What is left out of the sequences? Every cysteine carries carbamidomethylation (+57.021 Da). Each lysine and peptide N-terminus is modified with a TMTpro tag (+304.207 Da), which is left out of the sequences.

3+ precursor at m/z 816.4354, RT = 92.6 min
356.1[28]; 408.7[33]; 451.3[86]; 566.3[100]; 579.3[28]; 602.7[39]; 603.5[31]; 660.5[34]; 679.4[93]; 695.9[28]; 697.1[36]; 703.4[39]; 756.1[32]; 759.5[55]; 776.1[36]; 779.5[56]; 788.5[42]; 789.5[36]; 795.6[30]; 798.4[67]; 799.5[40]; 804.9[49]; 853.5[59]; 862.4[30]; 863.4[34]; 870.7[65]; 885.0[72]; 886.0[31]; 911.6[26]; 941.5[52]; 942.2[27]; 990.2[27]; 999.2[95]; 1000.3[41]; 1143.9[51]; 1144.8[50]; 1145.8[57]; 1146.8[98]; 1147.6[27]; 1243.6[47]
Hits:
* SSCTLFQDIFQHLDK (prob. 0.99)
PTMs: only the fixed ones
Elemental formula: C97[13C]14H173N23[15N]4O32S
Precursor mass error: +1.3 ppm
Explained intensity: 39%
Bond coverage: 7 of 14
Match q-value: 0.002
Protein's organism: Homo sapiens
Neutral mass: 2446.284 Da
Order not fixed by the main ion series: S1-L5, F6-Q7, I9-Q11
What each peak is:
451.3 y1+
566.3 y2+
679.4 y3+
408.7 y4++
602.7 y7++
660.5 y8++
853.5 b5+
1243.6 b8+
885.0 b12++
941.5 b13++
999.2 b14++
990.2 b14-H2O++

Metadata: Material from Homo sapiens was analysed. Sample details: material: retina (macular punch inferior to fovea); mixed in multiplex: post-mortem interval 12 h and 18 h, 7 donors; fraction: high pH fraction 33% acetonitrile. Cleavage enzyme: trypsin. Mass spectrometer Orbitrap Eclipse, fragmentation CID. Expect fragment mass errors of up to 0.5 m/z.